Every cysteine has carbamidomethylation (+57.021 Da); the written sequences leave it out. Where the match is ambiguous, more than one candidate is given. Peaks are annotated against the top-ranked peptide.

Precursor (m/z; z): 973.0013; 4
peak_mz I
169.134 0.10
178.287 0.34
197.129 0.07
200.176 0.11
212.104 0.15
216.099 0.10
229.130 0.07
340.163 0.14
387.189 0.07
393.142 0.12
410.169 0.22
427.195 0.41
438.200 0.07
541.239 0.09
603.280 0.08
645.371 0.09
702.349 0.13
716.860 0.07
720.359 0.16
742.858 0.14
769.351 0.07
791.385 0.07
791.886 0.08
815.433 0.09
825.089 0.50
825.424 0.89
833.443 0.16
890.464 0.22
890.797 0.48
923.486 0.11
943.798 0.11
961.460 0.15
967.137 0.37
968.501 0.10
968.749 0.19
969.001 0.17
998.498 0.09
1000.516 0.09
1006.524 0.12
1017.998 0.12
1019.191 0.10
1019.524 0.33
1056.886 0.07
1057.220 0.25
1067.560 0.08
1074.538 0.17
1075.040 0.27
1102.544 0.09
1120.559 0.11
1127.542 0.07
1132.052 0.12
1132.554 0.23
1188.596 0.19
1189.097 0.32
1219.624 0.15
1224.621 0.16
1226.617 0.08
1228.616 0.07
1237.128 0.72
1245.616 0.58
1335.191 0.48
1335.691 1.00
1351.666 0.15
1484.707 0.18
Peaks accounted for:
1335.69  y26²⁺ isotope
825.42  y24³⁺ isotope
1237.13  y24²⁺
825.09  y24³⁺
1335.19  y26²⁺
1019.52  y30³⁺ isotope
1189.10  y23²⁺ isotope
1057.22  y31³⁺ isotope
890.46  b8
1188.60  y23²⁺
968.75  precursor-NH3⁴⁺ isotope
969.00  precursor-NH3⁴⁺ 2nd isotope
720.36  b6
833.44  b7
212.10  internal PGG
1219.62  b11
702.35  b6-H2O
1120.56  b10
923.49  y27³⁺
968.50  precursor-NH3⁴⁺
1019.19  y30³⁺
1000.52  b29³⁺
815.43  b7-H2O
645.37  y6
1102.54  b10-H2O
1226.62  y11
603.28  b5-H2O
387.19  internal GTEV
1056.89  y31³⁺
1228.62  y24-NH3²⁺
Leading candidate: EQLSYVIGTEVPVPGGEASAIQSVHITHVEDAANTLR picked at isotope +1
Posterior probability: 0.85
Next best: none found
Modifications: none
Molecular formula: C169H271N47O58
From protein: D-tagatose-1,6-bisphosphate aldolase subunit GatZ (gatZ, Q8X7H4)
Species: Escherichia coli
Measured neutral mass: 3887.976 Da (M+1 peak)

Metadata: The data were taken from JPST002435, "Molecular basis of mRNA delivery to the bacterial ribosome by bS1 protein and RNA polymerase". Sample organism: Escherichia coli. Proteins were cut into peptides with trypsin. The spectra come from Orbitrap Fusion Lumos, and fragmentation was by HCD.